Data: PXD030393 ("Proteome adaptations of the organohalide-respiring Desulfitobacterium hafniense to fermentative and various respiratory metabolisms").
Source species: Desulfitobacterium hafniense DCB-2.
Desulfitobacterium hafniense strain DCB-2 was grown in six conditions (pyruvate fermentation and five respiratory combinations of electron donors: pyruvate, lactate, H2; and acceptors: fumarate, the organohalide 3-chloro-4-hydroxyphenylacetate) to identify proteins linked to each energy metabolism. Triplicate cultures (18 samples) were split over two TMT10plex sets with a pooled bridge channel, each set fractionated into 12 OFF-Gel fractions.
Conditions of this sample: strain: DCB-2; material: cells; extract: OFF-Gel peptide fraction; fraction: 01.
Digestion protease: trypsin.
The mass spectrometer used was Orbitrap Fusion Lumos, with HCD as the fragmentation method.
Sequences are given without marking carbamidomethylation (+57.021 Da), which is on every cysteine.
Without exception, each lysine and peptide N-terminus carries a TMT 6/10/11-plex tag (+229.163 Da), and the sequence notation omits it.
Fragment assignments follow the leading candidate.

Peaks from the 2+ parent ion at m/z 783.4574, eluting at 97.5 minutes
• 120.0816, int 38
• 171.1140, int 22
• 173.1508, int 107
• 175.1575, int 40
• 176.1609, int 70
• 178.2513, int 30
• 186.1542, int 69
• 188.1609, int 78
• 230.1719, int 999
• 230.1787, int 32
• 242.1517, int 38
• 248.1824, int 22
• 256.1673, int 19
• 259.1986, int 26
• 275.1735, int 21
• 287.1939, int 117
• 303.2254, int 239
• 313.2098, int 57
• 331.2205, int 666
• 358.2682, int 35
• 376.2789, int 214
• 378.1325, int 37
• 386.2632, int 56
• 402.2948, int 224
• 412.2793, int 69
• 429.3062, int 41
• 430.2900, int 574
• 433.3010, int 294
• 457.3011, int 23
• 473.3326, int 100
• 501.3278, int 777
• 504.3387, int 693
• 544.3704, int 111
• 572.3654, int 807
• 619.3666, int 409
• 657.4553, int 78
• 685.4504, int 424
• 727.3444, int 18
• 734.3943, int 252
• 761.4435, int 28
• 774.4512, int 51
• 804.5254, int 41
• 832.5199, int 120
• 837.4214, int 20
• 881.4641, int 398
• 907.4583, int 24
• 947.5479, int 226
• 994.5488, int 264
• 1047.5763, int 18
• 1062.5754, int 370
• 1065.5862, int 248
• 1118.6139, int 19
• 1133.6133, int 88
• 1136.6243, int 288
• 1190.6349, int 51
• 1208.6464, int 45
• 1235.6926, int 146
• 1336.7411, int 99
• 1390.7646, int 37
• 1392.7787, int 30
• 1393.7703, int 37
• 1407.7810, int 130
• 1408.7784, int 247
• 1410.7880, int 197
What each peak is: 376.2789 -> y1 +K | 433.3010 -> y2 +G | 504.3387 -> y3 +A | 619.3666 -> y4 +D | 734.3943 -> y5 +D | 881.4641 -> y6 +F | 994.5488 -> y7 +L | 1065.5862 -> y8 +A | 1136.6243 -> y9 +A | 1235.6926 -> y10 +V | 331.2205 -> b1 +T | 430.2900 -> b2 +V | 501.3278 -> b3 +A | 572.3654 -> b4 +A | 685.4504 -> b5 +L | 832.5199 -> b6 +F | 947.5479 -> b7 +D | 1062.5754 -> b8 +D | 1133.6133 -> b9 +A | 1190.6349 -> b10 +G | 358.2682 -> y1-H2O | 1047.5763 -> y8-H2O | 1118.6139 -> y9-H2O | 412.2793 -> b2-H2O | 303.2254 -> a1 | 402.2948 -> a2 | 473.3326 -> a3 | 544.3704 -> a4 | 657.4553 -> a5 | 804.5254 -> a6 | 774.4512 -> parent-H2O++ | 171.1140 -> internal VA | 242.1517 -> internal VAA | 256.1673 -> internal AAL | 378.1325 -> internal FDD | 120.0816 -> imm(F) | 230.1719 -> cleaved tag
Ranking:
1. TVAALFDDAGK, probability 99%
Formula: C65[13C]8H118N14[15N]2O21
Calculated monoisotopic mass: 1564.8867 Da
Precursor mass error: +8.7 ppm
Share of listed intensity explained: 85%
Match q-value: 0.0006
Protein: Peptidoglycan-binding LysM (Dhaf_2242, B8FSR2)
Protein positions: 168-178
Protein's organism: Desulfitobacterium hafniense
Order not shown by the fragments: none